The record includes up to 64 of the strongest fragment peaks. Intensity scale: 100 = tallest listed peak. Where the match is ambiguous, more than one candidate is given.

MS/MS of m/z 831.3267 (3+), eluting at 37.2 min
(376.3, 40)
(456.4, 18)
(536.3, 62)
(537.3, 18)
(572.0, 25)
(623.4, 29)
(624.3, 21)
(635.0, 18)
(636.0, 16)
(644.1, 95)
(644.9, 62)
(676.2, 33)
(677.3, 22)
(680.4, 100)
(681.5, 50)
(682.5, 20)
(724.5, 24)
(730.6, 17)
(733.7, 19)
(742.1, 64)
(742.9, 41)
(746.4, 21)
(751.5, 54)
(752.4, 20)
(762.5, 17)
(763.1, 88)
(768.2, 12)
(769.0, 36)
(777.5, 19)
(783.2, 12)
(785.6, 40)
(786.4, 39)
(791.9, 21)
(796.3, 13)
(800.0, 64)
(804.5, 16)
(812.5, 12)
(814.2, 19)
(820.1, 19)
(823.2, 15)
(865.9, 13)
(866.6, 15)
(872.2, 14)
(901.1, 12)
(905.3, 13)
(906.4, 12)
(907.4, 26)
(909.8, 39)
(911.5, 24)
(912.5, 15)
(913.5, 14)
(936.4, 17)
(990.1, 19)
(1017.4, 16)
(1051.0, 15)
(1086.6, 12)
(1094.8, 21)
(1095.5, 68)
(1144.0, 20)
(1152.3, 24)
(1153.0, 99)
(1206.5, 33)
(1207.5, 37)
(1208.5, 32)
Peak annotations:
m/z 376.3: y1
m/z 536.3: y2
m/z 623.4: y3
m/z 680.4: y4
m/z 751.5: y5
m/z 911.5: y6
m/z 456.4: y6++
m/z 644.1: y10++
m/z 742.1: y12++
m/z 785.6: y13++
m/z 1094.8: y18++
m/z 1152.3: y19++
m/z 676.2: b5
m/z 1206.5: b10
m/z 905.3: b7-H2O
m/z 537.3: y2 13C
m/z 681.5: y4 13C
m/z 752.4: y5 13C
m/z 912.5: y6 13C
ID: [Acetyl]-M[Oxidation]DPNC[Carbamidomethyl]SC[Carbamidomethyl]SPVGSC[Carbamidomethyl]AC[Carbamidomethyl]AGSC[Carbamidomethyl]K[TMT6plex]
Match confidence: high, 99%
Chemical formula: C91[13C]4H155N28[15N]O37S6; Bond coverage: 12 of 19; Protein: Metallothionein-1X (MT1X, P80297); Protein's organism: Homo sapiens; Observed mass: 2490.958 Da

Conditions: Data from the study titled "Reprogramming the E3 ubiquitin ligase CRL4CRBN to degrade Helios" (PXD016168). The specimen is from Homo sapiens. Sample conditions: run type: fraction series; strain: Jurkat; material: cells; health: T-cell acute lymphoblastic leukemia cell line; time: 4 hours; tmt channels: vehicle (DMSO) x3, ALV1 1 µM, ALV2 1 µM; fraction: 12. The protease here was trypsin. For these measurements the instrument was Orbitrap Fusion Lumos and fragmentation was done by CID. Low-resolution MS/MS; allow 0.5 m/z on fragment masses.